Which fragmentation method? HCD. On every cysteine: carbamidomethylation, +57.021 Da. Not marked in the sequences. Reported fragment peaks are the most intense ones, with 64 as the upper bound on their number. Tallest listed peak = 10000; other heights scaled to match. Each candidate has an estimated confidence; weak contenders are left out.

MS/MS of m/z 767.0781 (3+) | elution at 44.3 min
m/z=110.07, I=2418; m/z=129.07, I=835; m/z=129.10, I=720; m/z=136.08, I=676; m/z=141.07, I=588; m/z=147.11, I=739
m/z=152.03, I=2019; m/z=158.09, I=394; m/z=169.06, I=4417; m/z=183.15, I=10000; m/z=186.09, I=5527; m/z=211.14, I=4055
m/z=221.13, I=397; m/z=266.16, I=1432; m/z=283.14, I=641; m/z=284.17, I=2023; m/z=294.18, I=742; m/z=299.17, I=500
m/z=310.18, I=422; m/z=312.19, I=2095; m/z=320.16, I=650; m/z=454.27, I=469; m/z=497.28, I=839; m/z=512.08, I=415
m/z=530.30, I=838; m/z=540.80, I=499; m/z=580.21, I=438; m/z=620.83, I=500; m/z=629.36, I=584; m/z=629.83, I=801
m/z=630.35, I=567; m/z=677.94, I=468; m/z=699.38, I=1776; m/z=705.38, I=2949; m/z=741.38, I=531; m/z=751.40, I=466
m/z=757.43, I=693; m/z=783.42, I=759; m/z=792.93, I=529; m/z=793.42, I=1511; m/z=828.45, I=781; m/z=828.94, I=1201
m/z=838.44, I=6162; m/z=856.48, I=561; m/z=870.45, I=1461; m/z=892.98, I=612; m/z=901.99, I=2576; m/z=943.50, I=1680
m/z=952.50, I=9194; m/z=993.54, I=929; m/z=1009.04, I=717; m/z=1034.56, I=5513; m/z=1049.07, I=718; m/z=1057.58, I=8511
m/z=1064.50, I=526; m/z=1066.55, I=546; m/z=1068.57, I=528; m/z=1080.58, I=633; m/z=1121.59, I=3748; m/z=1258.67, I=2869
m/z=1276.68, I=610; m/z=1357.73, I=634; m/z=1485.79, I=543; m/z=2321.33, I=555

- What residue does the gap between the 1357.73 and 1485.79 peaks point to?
  Gap of 128.06 observed, consistent with residue mass 128.06 for glutamine (Q).

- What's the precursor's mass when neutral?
  2298.212 Da, the result of (m/z minus 1.00728) times 3.

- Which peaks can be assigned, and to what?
  m/z 110.07: Imm-H
m/z 129.07: int(AG)
m/z 129.10: y1-H2O
m/z 147.11: y1
m/z 158.09: a2
m/z 169.06: b2-NH3
m/z 183.15: int(PI-CO)
m/z 186.09: b2
m/z 211.14: int(PI)
m/z 266.16: y2-H2O
m/z 283.14: b3
m/z 284.17: y2
m/z 294.18: int(PVP)
m/z 299.17: int(AVQ)
m/z 312.19: int(PIT)
m/z 320.16: int(TFA)
m/z 454.27: y4
m/z 497.28: b5
m/z 620.83: y12-H2O++
m/z 629.36: int(PITFAV)
m/z 629.83: y12++
m/z 705.38: y20+++
m/z 741.38: y7
m/z 792.93: y15++
m/z 828.45: y16++
m/z 838.44: y8
m/z 892.98: y17-H2O++
m/z 901.99: y17++
m/z 943.50: y18-H2O++
m/z 952.50: y18++
m/z 1009.04: y19++
m/z 1034.56: y10
m/z 1049.07: y20-NH3++
m/z 1057.58: y20++
m/z 1121.59: y11
m/z 1258.67: y12
m/z 1357.73: y13
m/z 1485.79: y14

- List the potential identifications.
  GQPITFAVQVHSPVPSEAGIHK - 99%